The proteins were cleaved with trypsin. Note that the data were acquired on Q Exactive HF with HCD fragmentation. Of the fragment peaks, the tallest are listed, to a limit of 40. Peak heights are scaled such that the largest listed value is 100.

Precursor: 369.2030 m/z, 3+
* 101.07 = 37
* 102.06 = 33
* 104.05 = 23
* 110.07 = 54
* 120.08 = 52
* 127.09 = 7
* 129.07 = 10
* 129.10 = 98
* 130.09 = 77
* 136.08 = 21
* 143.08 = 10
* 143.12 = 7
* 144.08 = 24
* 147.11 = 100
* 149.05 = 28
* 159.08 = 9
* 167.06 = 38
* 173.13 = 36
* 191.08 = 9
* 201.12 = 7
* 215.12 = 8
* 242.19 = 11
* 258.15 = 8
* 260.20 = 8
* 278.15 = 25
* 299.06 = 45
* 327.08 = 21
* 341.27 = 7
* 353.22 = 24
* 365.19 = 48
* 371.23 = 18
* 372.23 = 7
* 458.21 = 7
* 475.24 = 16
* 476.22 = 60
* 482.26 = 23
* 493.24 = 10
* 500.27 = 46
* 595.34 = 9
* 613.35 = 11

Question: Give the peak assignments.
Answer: 101.07 is Q immonium, 102.06 is E immonium, 104.05 is M immonium, 129.10 is y(1)-H2O, 130.09 is y(1)-NH3, 147.11 is y(1), 242.19 is b(2), 278.15 is y(2), 353.22 is b(3)-H2O, 365.19 is y(3), 371.23 is b(3), 475.24 is y(4)-H2O, 476.22 is y(4)-NH3, 482.26 is b(4)-H2O, 493.24 is y(4), 500.27 is b(4), 613.35 is b(5)

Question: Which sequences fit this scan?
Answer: {"KLEELQSMK": 0.99}

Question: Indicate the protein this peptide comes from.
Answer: Protein piccolo (Pclo, Q9QYX7), residues 3185 to 3193.